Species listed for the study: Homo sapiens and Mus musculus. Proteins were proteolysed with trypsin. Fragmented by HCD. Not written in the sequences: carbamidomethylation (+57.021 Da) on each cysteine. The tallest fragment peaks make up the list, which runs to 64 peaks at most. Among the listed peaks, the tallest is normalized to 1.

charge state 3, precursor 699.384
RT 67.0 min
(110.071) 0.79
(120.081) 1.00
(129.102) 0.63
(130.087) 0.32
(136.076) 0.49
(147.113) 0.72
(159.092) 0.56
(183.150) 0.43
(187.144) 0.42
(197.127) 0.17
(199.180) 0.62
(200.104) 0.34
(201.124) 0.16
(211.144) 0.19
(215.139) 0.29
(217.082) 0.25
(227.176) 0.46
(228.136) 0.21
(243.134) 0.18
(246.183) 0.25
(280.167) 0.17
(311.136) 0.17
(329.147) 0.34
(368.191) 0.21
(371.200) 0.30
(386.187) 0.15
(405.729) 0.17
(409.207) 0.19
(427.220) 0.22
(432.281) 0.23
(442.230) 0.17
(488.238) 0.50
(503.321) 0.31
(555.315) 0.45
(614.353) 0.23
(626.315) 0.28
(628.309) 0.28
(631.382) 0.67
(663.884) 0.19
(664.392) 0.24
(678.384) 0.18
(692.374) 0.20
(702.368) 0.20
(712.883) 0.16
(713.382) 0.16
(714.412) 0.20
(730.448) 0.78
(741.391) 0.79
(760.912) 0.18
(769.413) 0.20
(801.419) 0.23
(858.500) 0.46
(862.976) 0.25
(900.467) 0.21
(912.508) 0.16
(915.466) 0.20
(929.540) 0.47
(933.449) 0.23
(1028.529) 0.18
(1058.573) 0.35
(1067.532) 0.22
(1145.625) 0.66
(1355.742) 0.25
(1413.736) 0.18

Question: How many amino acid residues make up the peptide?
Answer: Number of residues: 19.

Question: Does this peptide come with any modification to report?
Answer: Negative.

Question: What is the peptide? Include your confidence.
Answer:
  LLEQAWPLSEAQVQASVVK - 0.99

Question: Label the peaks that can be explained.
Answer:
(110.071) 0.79 ?
(120.081) 1.00 ?
(129.102) 0.63 y1-H2O
(130.087) 0.32 y1-NH3
(136.076) 0.49 ?
(147.113) 0.72 y1
(159.092) 0.56 Imm-W
(183.150) 0.43 internal PL-CO
(187.144) 0.42 ?
(197.127) 0.17 ?
(199.180) 0.62 a2
(200.104) 0.34 internal QA
(201.124) 0.16 internal LS
(211.144) 0.19 internal PL
(215.139) 0.29 internal LE-CO
(217.082) 0.25 internal SE
(227.176) 0.46 b2
(228.136) 0.21 internal QV
(243.134) 0.18 internal LE
(246.183) 0.25 y2
(280.167) 0.17 ?
(311.136) 0.17 internal EQA-H2O
(329.147) 0.34 internal EQA
(368.191) 0.21 ?
(371.200) 0.30 ?
(386.187) 0.15 ?
(405.729) 0.17 ?
(409.207) 0.19 ?
(427.220) 0.22 internal PLSE
(432.281) 0.23 y4
(442.230) 0.17 internal LEQA
(488.238) 0.50 ?
(503.321) 0.31 y5
(555.315) 0.45 b5
(614.353) 0.23 y6-NH3
(626.315) 0.28 internal PLSEAQ
(628.309) 0.28 ?
(631.382) 0.67 y6
(663.884) 0.19 ?
(664.392) 0.24 ?
(678.384) 0.18 y13++
(692.374) 0.20 ?
(702.368) 0.20 ?
(712.883) 0.16 ?
(713.382) 0.16 ?
(714.412) 0.20 ?
(730.448) 0.78 y7
(741.391) 0.79 b6
(760.912) 0.18 ?
(769.413) 0.20 ?
(801.419) 0.23 ?
(858.500) 0.46 y8
(862.976) 0.25 ?
(900.467) 0.21 ?
(912.508) 0.16 y9-NH3
(915.466) 0.20 ?
(929.540) 0.47 y9
(933.449) 0.23 ?
(1028.529) 0.18 ?
(1058.573) 0.35 y10
(1067.532) 0.22 ?
(1145.625) 0.66 y11
(1355.742) 0.25 y13
(1413.736) 0.18 ?

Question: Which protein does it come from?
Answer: Treacle protein (Tcof1, O08784, Mus musculus), residues 1143 to 1161.

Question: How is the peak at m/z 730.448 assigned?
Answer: For m/z 730.448, the assignment is y7: the last 7 residues (VQASVVK), charge 1+.

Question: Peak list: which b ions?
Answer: b2, b5 and b6.

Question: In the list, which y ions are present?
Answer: y1, y2, y4, y5, y6, y7, y8, y9, y10, y11 and y13.